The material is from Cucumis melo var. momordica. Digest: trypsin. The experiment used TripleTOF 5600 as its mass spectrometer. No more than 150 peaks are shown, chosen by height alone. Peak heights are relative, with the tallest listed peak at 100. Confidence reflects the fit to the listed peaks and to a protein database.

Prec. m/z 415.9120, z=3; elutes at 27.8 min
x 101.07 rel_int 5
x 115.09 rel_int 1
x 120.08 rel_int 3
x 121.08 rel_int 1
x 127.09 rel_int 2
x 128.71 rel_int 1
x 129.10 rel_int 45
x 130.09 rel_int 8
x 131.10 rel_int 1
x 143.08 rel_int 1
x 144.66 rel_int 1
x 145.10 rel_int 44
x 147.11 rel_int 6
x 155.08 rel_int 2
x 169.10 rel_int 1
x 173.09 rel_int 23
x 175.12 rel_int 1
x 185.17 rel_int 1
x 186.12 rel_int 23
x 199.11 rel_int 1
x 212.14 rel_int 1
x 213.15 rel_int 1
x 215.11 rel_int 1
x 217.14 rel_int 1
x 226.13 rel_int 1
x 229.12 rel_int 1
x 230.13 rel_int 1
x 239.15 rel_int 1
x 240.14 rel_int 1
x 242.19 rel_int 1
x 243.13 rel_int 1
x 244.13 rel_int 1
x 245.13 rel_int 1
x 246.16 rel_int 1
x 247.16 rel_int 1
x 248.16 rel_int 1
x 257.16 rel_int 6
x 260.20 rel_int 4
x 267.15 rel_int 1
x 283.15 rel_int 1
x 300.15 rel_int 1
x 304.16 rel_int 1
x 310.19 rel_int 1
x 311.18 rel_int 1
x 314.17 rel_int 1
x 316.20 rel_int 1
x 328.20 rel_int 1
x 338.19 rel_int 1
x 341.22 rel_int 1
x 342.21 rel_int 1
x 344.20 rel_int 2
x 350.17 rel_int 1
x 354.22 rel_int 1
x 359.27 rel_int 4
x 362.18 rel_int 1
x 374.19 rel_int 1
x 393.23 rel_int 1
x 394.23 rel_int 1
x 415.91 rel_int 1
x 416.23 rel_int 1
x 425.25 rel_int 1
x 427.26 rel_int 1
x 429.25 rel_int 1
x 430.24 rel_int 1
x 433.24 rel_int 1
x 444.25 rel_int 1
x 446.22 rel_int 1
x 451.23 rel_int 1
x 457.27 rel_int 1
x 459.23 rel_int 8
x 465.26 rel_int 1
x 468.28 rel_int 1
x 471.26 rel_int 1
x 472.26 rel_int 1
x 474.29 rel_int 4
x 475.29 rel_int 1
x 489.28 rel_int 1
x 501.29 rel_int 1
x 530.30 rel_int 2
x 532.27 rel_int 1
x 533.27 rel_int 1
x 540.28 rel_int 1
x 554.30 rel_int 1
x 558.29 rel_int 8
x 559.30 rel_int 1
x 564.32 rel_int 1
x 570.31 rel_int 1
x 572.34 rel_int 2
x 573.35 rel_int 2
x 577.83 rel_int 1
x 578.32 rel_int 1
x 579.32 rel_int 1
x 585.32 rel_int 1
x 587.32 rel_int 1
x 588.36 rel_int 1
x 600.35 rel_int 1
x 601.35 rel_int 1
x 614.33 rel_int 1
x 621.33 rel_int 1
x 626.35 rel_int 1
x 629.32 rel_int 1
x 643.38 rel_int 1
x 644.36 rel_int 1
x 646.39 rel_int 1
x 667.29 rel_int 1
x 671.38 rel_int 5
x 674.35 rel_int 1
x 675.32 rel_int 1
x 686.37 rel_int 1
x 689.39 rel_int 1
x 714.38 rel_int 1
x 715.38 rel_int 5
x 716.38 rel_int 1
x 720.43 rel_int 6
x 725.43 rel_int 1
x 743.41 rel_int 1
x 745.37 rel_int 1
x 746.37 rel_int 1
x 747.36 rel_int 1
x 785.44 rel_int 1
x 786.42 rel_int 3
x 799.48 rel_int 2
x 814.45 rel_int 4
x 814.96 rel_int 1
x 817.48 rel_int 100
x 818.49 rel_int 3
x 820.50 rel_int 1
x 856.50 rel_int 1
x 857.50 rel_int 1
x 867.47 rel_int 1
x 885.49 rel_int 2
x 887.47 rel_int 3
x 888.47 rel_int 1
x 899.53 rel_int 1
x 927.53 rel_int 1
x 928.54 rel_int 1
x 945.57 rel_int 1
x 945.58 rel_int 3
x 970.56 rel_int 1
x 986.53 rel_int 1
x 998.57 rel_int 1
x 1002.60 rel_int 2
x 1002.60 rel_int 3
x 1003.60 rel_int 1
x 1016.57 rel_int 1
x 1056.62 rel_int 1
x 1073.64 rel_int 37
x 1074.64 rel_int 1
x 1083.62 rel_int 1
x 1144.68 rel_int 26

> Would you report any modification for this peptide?
No modifications to list.

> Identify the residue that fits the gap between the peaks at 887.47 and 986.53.
Gap: 99.06 | Match: valine (V) | Residue mass: 99.07

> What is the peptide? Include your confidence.
TAAGKPFVDVLK
Confidence: near certain, 99%

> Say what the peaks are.
* 115.09 = int AA-CO
* 120.08 = imm(F)
* 121.08 = imm(F) isotope
* 129.10 = y1-H2O
* 143.08 = int AA
* 145.10 = a2
* 147.11 = y1
* 155.08 = b2-H2O
* 173.09 = b2
* 186.12 = int GK
* 242.19 = y2-H2O
* 245.13 = int PF
* 257.16 = int AGK
* 260.20 = y2
* 314.17 = int VDV
* 328.20 = int AAGK
* 344.20 = int PFV
* 354.22 = int AGKP
* 359.27 = y3
* 415.91 = precursor+++
* 429.25 = b5
* 457.27 = y4-NH3
* 459.23 = int PFVD
* 474.29 = y4
* 558.29 = int PFVDV
* 559.30 = int PFVDV isotope
* 671.38 = int PFVDVL
* 720.43 = y6
* 799.48 = y7-H2O
* 817.48 = y7
* 818.49 = y7 isotope
* 887.47 = b9
* 888.47 = b9 isotope
* 945.58 = y8
* 986.53 = b10
* 1002.60 = y9
* 1003.60 = y9 isotope
* 1056.62 = y10-NH3
* 1073.64 = y10
* 1074.64 = y10 isotope
* 1144.68 = y11

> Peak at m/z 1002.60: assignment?
The peak at m/z 1002.60 belongs to y9, i.e. the last 9 residues (GKPFVDVLK), charge 1+.

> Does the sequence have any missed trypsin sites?
No missed sites.

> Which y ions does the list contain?
y1, y2, y3, y4, y6, y7, y8, y9, y10 and y11.